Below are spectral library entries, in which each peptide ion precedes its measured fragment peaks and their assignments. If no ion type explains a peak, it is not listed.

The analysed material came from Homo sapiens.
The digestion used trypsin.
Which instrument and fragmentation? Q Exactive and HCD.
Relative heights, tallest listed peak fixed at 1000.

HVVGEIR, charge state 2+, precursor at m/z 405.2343
(175.119 658) "y1"
(209.139 894) "a2"
(237.134 435) "b2"
(286.139 104) "int(VGE)"
(288.202 439) "y2"
(318.194 115) "b3-H2O"
(474.270 149) "y4"
(573.333 1000) "y5"
(672.402 238) "y6"
How sure: near certain